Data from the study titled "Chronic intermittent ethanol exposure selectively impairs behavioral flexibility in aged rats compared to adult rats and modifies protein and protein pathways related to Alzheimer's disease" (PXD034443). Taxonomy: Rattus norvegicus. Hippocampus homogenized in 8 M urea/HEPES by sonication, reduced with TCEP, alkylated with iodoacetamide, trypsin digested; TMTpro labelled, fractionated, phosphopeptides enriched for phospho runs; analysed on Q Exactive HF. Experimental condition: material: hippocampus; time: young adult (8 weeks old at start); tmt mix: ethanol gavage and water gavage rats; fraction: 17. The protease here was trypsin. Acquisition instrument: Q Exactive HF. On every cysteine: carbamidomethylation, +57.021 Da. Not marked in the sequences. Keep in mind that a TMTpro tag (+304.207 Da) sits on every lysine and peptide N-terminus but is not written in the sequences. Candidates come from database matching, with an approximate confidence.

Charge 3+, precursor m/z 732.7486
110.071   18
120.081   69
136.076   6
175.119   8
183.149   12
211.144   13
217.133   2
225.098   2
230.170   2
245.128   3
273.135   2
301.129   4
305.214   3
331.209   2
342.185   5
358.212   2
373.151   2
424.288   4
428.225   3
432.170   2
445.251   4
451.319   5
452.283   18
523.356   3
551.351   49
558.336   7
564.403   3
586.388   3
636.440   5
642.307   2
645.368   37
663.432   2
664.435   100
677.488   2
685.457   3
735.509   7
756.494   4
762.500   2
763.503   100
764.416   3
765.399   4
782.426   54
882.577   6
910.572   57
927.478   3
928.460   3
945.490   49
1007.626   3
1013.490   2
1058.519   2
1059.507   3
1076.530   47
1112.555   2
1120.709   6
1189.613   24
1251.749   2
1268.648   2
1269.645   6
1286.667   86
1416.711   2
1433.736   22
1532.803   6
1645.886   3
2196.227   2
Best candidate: FVLVFPLMYHSLNGVR (secure, 99%)
PTMs: only the fixed ones; Mass error: -0.5 ppm; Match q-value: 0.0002; Protein match: Succinate dehydrogenase cytochrome b560 subunit, mitochondrial (Sdhc, F7FI92); Residues: 118-133; Taxon: Rattus norvegicus
Peak annotations: {"b4": 763.503, "b3": 664.435, "y11": 1286.667, "immonium F": 120.081, "b5": 910.572, "y7": 782.426, "b2": 551.351, "y8": 945.490, "y9": 1076.530, "y6": 645.368, "y10": 1189.613, "y12": 1433.736, "b1": 452.283, "immonium H": 110.071, "int(PL)": 211.144, "int(PL-CO)": 183.149, "y1": 175.119, "y5": 558.336, "a4": 735.509, "y13": 1532.803, "y11-NH3": 1269.645, "b7": 1120.709, "a5": 882.577, "immonium Y": 136.076, "int(PLM)": 342.185, "a3": 636.440, "y7-NH3": 765.399, "int(YH)": 301.129, "y4": 445.251, "a1": 424.288, "y7-H2O": 764.416, "a2": 523.356, "int(FP)": 245.128, "whole tag": 305.214, "y14": 1645.886, "y8-NH3": 928.460, "y9-NH3": 1059.507, "b6": 1007.626, "y4-NH3": 428.225, "y8-H2O": 927.478, "precursor": 2196.227, "int(PLMYH)": 642.307, "int(HS)": 225.098, "y3": 331.209, "int(FPL)": 358.212, "int(MYH)": 432.170, "int(YH-CO)": 273.135, "int(FP-CO)": 217.133, "y11-H2O": 1268.648, "y12-NH3": 1416.711, "b8": 1251.749, "y9-H2O": 1058.519}